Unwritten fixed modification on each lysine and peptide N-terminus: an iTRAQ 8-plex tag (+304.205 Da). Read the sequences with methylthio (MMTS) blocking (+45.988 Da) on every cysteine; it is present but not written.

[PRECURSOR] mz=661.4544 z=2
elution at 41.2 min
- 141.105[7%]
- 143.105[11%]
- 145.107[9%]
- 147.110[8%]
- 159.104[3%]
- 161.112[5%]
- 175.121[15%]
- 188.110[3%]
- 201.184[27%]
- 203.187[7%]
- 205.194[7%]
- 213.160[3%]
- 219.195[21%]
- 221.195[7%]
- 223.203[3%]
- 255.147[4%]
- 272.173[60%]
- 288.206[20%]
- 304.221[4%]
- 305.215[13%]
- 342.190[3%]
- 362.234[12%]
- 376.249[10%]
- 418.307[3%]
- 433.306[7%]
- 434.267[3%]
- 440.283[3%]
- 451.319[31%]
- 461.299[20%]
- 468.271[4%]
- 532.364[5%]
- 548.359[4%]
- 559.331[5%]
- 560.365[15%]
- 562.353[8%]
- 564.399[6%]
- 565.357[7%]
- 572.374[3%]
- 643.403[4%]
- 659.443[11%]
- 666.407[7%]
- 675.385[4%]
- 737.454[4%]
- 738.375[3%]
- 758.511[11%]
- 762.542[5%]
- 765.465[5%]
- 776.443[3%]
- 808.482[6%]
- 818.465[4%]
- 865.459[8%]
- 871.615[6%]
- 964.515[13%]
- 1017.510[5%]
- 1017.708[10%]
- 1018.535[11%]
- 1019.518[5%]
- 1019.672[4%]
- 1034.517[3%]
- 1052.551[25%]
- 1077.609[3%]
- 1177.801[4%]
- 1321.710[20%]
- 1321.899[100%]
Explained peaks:
whole tag: 305.215
b1: 362.234
a2: 433.306
y1: 451.319
b2: 461.299
b3: 560.365
y2: 564.399
b4: 659.443
b5: 758.511
y4: 762.542
parent: 1321.899
Candidates:
  GVVVVIK (confidence 0.98)
PTMs: only the fixed ones | Formula: C48[13C]14H112N14[15N]2O14 | Calculated mass: 1320.8954 Da | Error: -0.9 ppm | Share of listed intensity explained: 34% | Bonds covered: 6 of 6 | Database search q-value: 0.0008 | From protein: Large ribosomal subunit protein eL28 (RPL28, P46779) | Protein positions: 59-65 | Species: Homo sapiens | Order not shown by the fragments: none

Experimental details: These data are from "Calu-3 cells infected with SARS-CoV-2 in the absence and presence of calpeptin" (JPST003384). organism=Homo sapiens. Sample details: strain: Calu-3; material: cells. Digestion enzyme: trypsin. The mass spectrometer used for acquisition was TripleTOF 5600.